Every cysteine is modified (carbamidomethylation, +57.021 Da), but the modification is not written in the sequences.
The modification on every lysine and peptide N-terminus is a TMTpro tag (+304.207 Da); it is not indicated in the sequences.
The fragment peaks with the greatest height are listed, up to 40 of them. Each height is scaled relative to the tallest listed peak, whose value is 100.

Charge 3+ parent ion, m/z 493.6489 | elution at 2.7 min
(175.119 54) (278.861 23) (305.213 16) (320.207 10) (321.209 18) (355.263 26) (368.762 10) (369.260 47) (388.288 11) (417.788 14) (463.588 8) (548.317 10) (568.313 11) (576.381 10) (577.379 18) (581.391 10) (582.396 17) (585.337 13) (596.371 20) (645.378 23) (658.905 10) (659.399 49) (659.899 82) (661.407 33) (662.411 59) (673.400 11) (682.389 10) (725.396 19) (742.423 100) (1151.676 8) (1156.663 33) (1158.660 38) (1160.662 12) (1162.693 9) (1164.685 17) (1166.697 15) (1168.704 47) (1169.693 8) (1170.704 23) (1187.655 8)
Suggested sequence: KPPPYLR 0.99
Modifications: only the fixed ones | Calculated mass: 1477.9266 Da | Matched intensity: 33% | Organism: Homo sapiens | Stretches of unproven order: P4-Y5
Peak identities:
175.119 → y1
548.317 → y4
645.378 → y5
742.423 → y6
369.260 → b1^2
417.788 → b2^2
596.371 → b5^2
725.396 → y6-NH3
568.313 → internal-PPPYL
305.213 → cleaved tag

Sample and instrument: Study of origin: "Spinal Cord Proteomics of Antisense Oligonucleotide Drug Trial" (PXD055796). Sample origin: Homo sapiens. Sample conditions: run type: fraction series; material: spinal cord tissue; extract: high-pH reversed-phase peptide fraction; fraction: 28. enzyme=trypsin. The spectra come from Orbitrap Astral, and fragmentation was by HCD.